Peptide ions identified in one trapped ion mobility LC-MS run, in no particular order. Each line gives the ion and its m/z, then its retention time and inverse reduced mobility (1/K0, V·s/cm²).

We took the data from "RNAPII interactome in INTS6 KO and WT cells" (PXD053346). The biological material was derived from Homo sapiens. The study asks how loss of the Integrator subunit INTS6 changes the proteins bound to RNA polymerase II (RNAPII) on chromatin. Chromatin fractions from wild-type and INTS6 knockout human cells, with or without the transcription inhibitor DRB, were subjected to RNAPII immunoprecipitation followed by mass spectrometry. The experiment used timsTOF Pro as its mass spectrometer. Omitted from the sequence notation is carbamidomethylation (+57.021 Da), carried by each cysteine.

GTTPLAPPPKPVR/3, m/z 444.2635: 14.0 min, 1/K0 0.781
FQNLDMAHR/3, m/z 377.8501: 14.3 min, 1/K0 0.711
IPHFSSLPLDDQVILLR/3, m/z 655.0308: 37.8 min, 1/K0 0.861
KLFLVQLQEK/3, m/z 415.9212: 25.3 min, 1/K0 0.745
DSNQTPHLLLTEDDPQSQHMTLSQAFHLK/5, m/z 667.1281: 31.0 min, 1/K0 0.944
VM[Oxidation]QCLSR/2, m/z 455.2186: 7.4 min, 1/K0 0.772
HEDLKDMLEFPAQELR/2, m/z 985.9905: 32.3 min, 1/K0 1.150
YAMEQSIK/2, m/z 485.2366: 13.8 min, 1/K0 0.813
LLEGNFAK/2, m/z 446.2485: 17.6 min, 1/K0 0.797
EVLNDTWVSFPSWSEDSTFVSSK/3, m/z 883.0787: 42.0 min, 1/K0 0.965
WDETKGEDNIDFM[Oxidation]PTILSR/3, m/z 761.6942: 29.8 min, 1/K0 0.880
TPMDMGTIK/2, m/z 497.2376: 17.8 min, 1/K0 0.816
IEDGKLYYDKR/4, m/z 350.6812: 11.4 min, 1/K0 0.694
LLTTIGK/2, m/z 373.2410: 16.3 min, 1/K0 0.731
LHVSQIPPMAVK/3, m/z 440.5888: 21.0 min, 1/K0 0.802
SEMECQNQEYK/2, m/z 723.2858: 9.1 min, 1/K0 0.925
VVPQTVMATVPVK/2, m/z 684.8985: 25.5 min, 1/K0 1.025
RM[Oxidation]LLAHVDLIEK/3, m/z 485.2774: 20.2 min, 1/K0 0.821
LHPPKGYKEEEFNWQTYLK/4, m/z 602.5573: 26.3 min, 1/K0 0.868
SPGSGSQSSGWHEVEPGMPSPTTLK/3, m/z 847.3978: 23.4 min, 1/K0 0.942
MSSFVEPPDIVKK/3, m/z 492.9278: 23.2 min, 1/K0 0.787
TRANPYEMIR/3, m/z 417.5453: 16.3 min, 1/K0 0.745
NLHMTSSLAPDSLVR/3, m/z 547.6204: 24.3 min, 1/K0 0.857
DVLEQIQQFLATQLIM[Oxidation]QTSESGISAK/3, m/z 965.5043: 43.0 min, 1/K0 1.156
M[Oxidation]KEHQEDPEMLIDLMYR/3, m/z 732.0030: 32.5 min, 1/K0 0.890
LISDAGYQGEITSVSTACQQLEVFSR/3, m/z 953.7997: 36.6 min, 1/K0 1.003
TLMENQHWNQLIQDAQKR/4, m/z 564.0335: 26.4 min, 1/K0 0.814
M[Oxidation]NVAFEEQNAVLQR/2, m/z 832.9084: 22.4 min, 1/K0 1.037
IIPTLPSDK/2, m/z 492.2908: 21.2 min, 1/K0 0.822
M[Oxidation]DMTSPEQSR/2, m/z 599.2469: 8.6 min, 1/K0 0.834
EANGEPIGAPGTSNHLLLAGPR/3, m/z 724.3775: 24.2 min, 1/K0 0.871
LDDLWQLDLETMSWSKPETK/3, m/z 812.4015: 41.0 min, 1/K0 0.998
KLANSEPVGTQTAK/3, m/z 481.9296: 8.1 min, 1/K0 0.737
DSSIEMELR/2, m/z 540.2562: 22.4 min, 1/K0 0.839
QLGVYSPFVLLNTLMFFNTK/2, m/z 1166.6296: 43.0 min, 1/K0 1.288